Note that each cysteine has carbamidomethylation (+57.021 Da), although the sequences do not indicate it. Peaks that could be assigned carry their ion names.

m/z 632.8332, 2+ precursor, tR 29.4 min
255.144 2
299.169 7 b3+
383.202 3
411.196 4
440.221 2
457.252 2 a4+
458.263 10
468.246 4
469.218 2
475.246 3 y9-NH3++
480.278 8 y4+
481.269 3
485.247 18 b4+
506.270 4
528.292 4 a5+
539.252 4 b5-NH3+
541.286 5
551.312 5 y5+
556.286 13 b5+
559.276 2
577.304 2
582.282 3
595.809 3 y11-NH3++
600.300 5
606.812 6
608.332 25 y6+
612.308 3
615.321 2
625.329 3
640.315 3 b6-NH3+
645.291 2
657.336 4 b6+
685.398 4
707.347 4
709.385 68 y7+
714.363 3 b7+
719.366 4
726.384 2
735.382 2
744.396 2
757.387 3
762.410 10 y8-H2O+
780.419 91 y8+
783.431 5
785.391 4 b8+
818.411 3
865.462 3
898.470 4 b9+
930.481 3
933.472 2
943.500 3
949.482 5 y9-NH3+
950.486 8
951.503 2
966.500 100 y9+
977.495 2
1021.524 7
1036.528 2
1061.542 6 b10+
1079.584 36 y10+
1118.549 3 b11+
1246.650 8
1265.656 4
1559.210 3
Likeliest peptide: GQLWATGALYGK
Estimated probability: 99%
Alternative assignments: n/a
Modified residues: none; Calculated monoisotopic mass: 1263.6612 Da; Matched intensity: 75%; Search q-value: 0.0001; Protein: Flavodoxin-like domain-containing protein (PDIGIT_LOCUS4620, A0A9W4U8N4); Position in protein: 125-136

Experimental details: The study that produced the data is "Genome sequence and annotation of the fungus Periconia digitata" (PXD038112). The sample material stems from Periconia digitata. Conditions of this sample: strain: Y3 (CNCM I-4278); material: mycelium. The sample was digested using trypsin. The mass spectrometer used for acquisition was timsTOF Pro.